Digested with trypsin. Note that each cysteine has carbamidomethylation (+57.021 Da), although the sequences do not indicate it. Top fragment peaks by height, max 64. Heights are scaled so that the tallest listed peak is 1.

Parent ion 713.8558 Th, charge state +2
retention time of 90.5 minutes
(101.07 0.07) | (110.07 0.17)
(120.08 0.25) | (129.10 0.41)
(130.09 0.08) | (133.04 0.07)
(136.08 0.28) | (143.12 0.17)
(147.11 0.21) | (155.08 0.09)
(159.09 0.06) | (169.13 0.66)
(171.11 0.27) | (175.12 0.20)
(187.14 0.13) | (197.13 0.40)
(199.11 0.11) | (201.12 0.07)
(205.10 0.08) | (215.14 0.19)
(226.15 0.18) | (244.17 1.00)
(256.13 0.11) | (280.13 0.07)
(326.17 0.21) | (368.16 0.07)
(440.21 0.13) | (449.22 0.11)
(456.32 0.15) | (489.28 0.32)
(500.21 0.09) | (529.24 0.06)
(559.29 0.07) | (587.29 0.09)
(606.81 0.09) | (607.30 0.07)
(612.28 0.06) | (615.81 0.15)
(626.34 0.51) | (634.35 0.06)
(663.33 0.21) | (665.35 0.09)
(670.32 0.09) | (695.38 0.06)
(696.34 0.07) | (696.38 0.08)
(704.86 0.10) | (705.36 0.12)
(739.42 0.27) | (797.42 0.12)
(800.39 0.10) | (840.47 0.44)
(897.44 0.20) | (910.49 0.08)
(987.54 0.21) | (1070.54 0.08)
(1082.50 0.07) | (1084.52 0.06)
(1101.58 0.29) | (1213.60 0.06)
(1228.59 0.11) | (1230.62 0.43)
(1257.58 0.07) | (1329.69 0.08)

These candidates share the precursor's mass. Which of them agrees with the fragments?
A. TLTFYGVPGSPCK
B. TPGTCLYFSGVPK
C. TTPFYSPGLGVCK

The answer is B.

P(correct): 99%
Annotated peaks:
y2 244.17
y1-H2O 129.10
immonium Y 136.08
a2 171.11
immonium F 120.08
y12(2+) 663.33
y1 147.11
y2-H2O 226.15
y7 797.42
p-H2O(2+) 13C 705.36
b2 199.11
y11 1228.59
b3 256.13
p-H2O(2+) 704.86
y9 1070.54
y8 910.49
y1-NH3 130.09
immonium C(cam) 133.04
y6 634.35
b6-H2O 612.28
int(PGTCL) 529.24